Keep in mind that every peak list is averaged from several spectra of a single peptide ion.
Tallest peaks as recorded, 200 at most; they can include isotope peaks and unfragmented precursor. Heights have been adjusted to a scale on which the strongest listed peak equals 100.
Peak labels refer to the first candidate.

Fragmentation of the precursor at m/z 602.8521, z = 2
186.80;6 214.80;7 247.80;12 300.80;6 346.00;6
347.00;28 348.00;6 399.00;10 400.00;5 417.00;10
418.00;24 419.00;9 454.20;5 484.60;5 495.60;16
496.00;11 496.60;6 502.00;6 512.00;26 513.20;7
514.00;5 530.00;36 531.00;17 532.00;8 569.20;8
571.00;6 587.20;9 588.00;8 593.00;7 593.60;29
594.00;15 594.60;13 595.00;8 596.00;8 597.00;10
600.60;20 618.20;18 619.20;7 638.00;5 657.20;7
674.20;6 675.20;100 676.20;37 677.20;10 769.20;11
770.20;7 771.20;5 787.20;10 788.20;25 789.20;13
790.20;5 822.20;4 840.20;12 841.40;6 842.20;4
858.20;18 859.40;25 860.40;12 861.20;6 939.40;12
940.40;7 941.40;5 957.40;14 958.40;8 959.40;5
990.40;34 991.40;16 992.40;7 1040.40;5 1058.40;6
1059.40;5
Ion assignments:
- 247.80: y2 +TK
- 347.00: y3 +V
- 418.00: y4 +A
- 618.20: y6 +SI
- 675.20: y7 +G
- 788.20: y8 +L
- 859.40: y9 +A
- 990.40: y10 +M
- 495.60: y10^2+
- 214.80: b2 +TL
- 346.00: b3 +M
- 417.00: b4 +A
- 530.00: b5 +L
- 587.20: b6 +G
- 674.20: b7 +S
- 787.20: b8 +I
- 858.20: b9 +A
- 957.40: b10 +V
- 1058.40: b11 +T
- 657.20: y7-H2O
- 399.00: b4-H2O
- 512.00: b5-H2O
- 569.20: b6-H2O
- 769.20: b8-H2O
- 840.20: b9-H2O
- 939.40: b10-H2O
- 1040.40: b11-H2O
- 186.80: a2
- 502.00: a5
- 593.60: prec-H2O^2+
- 419.00: y4 isotope
- 619.20: y6 isotope
- 676.20: y7 isotope
- 789.20: y8 isotope
- 860.40: y9 isotope
- 940.40: b10-H2O isotope
- 958.40: b10 isotope
- 991.40: y10 isotope
- 1059.40: b11 isotope
Top hit: TLMALGSIAVTK (99%)
Mods: none; Formula: C53H97N13O16S; Matched intensity: 73%

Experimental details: Origin (species): Danio rerio. Fragmentation method: CID. Fragment m/z values are accurate only to about 0.5.